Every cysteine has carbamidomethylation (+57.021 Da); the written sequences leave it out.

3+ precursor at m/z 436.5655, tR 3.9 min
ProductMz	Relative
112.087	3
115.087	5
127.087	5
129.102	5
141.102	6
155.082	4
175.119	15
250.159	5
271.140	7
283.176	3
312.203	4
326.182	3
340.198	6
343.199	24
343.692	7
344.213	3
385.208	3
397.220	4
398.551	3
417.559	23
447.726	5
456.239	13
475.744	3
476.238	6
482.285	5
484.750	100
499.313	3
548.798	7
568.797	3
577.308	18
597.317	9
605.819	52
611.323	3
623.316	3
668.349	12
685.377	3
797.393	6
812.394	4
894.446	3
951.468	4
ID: PK(gg)GPEGERPAR
Probability: 99%
Modified residues: a diglycine remnant of ubiquitin on K2 | Cleavages seen: 6 of 10 | Observed mass: 1306.675 Da | Stretches of unproven order: P4-E5, G6-E7, R8-A10
Ion assignments:
484.750: y_9^2+
605.819: y_10^2+
175.119: y_1
456.239: y_8^2+
668.349: y_6-17
476.238: y_9-17^2+
340.198: b_2
797.393: y_7-17
250.159: y_4^2+
482.285: y_4-17
127.087: GP-28 internal
447.726: y_8-17^2+
397.220: b_3
155.082: GP internal
312.203: a_2
951.468: y_9-17
894.446: y_8-17
623.316: b_5
611.323: y_5-17
326.182: y_3-17
475.744: y_9-18^2+
112.087: immonium R-17
499.313: y_4
685.377: y_6

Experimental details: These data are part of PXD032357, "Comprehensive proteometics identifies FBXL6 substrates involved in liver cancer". The sample is from Mus musculus. Conditions of this sample: material: liver tissue; health: hepatocellular carcinoma. For digestion, trypsin was used. Mass spectrometer Orbitrap Fusion, fragmentation HCD.